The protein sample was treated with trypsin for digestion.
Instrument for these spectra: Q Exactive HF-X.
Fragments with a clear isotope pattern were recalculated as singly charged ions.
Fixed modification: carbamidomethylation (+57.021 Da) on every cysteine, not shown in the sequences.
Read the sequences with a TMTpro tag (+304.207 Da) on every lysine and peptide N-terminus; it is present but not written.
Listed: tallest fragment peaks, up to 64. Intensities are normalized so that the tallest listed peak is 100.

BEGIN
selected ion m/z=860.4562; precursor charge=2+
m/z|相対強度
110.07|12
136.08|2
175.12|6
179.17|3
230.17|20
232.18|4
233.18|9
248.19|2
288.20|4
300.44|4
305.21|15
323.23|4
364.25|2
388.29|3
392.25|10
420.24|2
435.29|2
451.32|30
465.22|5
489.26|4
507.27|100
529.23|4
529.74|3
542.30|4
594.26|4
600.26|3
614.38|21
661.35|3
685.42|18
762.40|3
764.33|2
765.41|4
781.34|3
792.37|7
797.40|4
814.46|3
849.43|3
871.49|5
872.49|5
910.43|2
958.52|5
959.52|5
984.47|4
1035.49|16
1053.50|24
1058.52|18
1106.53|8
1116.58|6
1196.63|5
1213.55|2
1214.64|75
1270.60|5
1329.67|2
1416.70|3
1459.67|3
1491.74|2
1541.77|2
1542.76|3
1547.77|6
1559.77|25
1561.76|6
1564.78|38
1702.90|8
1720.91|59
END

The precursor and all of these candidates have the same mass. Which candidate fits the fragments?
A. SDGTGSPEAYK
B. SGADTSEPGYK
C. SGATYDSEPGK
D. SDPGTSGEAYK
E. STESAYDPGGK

Selected: D, SDPGTSGEAYK.

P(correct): 99%
Matched peaks: Imm-Y at 136.08, cleaved tag at 305.21, a1 at 364.25, b1 at 392.25, y1 at 451.32, b2-H2O at 489.26, b2 at 507.27, int PGTSGE at 529.23, y2 at 614.38, b4 at 661.35, y3 at 685.42, b5 at 762.40, y4 at 814.46, b6 at 849.43, y5 at 871.49, y5 isotope at 872.49, y6 at 958.52, y6 isotope at 959.52, b8 at 1035.49, b9 at 1106.53, y8 at 1116.58